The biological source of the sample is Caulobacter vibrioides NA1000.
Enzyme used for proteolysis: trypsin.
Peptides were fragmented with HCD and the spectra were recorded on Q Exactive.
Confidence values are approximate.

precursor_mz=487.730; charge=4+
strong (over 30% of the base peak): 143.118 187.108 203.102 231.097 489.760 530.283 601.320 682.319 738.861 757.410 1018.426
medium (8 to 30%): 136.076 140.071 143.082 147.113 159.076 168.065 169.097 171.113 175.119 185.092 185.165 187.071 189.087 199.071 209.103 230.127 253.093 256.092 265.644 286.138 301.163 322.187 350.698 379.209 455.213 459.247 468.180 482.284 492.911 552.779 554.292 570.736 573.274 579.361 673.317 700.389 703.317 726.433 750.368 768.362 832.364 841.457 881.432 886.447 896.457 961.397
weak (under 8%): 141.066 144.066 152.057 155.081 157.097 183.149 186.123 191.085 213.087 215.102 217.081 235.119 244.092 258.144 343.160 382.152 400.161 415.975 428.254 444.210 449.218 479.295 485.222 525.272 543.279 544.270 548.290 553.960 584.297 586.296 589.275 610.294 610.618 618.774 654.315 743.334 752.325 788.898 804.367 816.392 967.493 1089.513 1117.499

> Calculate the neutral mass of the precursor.
1946.891 Da, from (m/z − 1.00728) × 4.

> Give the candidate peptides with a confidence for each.
- TESMDRVNEEGVAAHFR (prob. 99%)

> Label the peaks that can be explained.
y(1): 175.119
a(2): 203.102
b(2)-H2O: 213.087
y(3)++: 230.127
b(2): 231.097
y(4)++: 265.644
EGV internal: 286.138
y(5)++: 301.163
y(2): 322.187
VNE internal: 343.160
y(6)++: 350.698
y(7)++: 379.209
y(3): 459.247
y(4): 530.283
y(15)+++: 573.274
y(5)-NH3: 584.297
y(5): 601.320
y(6): 700.389
y(13)++: 750.368
y(7): 757.410
y(8): 886.447

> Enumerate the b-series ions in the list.
b2.

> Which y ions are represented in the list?
y1, y2, y3, y4, y5, y6, y7, y8, y13 and y15.